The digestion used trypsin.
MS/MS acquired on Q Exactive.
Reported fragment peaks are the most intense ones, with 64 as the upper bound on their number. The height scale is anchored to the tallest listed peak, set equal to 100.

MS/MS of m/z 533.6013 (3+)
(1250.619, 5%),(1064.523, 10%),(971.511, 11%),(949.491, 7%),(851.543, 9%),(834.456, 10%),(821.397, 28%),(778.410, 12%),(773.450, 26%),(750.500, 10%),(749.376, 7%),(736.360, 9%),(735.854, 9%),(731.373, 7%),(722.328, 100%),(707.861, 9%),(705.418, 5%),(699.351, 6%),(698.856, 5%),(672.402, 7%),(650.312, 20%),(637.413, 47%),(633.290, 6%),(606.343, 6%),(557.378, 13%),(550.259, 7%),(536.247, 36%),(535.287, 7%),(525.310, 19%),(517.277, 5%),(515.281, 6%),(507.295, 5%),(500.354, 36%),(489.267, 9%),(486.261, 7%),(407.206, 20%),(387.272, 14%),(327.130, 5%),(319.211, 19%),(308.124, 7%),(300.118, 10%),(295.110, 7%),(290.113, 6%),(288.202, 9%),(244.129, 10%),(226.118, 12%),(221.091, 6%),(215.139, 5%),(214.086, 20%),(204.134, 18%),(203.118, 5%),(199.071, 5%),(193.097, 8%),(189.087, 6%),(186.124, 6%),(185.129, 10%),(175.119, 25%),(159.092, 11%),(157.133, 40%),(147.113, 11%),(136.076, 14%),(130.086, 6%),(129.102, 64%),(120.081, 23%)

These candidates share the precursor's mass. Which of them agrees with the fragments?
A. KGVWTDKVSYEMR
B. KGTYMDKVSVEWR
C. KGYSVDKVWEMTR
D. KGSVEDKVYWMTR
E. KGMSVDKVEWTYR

C, that is, KGYSVDKVWEMTR. Count the b and y ions that match: 3 for A, 3 for B, 13 for C, 4 for D and 3 for E.

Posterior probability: 0.90
Explained peaks: 175.119 is y1+; 407.206 is y3+; 536.247 is y4+; 722.328 is y5+; 821.397 is y6+; 949.491 is y7+; 1064.523 is y8+; 1250.619 is y10+; 735.854 is y12++; 186.124 is b2+; 535.287 is b5+; 650.312 is b6+; 778.410 is b7+; 517.277 is b5-H2O+; 633.290 is b6-NH3+; 507.295 is a5+; 290.113 is int. GYS-H2O; 308.124 is int. GYS; 136.076 is imm Y; 159.092 is imm W; 736.360 is y12++ isotope